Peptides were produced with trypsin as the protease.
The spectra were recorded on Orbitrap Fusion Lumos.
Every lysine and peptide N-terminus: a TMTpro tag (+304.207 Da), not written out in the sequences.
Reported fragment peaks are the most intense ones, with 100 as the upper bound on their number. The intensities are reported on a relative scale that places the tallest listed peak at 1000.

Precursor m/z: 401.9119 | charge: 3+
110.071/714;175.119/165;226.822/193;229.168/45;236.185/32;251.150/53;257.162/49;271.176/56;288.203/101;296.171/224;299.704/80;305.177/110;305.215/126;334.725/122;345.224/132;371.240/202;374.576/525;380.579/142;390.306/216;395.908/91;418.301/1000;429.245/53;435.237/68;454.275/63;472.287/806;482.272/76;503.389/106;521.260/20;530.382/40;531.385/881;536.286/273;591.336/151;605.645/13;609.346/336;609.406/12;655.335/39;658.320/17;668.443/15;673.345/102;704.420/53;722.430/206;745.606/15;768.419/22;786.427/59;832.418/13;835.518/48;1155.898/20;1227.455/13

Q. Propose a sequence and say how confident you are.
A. LLHTM(ox)LR, 99%

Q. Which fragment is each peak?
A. 110.071 = immonium H, 175.119 = y_1, 251.150 = internal LH, 271.176 = y_2-NH3, 288.203 = y_2, 305.215 = cleaved tag, 334.725 = b_3++, 371.240 = y_3-CH4SO, 380.579 = prec-CH4SO+++, 390.306 = a_1, 395.908 = prec-H2O+++, 418.301 = b_1, 435.237 = y_3, 472.287 = y_4-CH4SO, 503.389 = a_2, 531.385 = b_2, 536.286 = y_4, 609.346 = y_5-CH4SO, 655.335 = y_5-H2O, 668.443 = b_3, 673.345 = y_5, 722.430 = y_6-CH4SO, 768.419 = y_6-H2O, 786.427 = y_6